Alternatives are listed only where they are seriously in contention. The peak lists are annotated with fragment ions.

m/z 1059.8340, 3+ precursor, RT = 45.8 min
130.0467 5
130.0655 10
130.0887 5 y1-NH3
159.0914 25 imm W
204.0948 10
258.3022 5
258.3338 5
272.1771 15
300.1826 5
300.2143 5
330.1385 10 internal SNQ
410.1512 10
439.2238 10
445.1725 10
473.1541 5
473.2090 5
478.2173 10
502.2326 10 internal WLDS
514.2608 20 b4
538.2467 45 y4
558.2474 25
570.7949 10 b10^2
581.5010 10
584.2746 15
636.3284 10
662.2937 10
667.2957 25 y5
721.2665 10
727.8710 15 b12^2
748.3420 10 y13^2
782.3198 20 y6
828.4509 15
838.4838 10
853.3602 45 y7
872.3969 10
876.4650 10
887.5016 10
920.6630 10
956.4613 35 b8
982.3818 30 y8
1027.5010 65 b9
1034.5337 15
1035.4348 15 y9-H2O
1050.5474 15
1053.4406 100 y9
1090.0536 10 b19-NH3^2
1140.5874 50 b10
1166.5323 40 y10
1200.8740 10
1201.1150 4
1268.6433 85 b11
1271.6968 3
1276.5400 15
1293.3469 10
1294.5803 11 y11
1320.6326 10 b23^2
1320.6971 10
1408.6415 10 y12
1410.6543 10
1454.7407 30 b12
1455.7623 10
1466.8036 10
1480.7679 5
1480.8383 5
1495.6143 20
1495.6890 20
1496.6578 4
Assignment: RIEDAIEEAIQWLDSNQLAEADEFEDK [confident]
Modified residues: none
Calculated monoisotopic mass: 3176.4786 Da
Explained intensity: 63%
Measured neutral mass: 3176.480 Da

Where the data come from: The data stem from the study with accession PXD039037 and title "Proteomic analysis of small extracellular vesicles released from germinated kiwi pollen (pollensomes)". Sample origin: Actinidia chinensis. Sample conditions: material: extracellular vesicles from pollen; treatment: germinated pollen; medium: germination medium (10% sucrose, boric acid, calcium nitrate). The peptides result from digestion with trypsin. Spectrometer: TripleTOF 6600.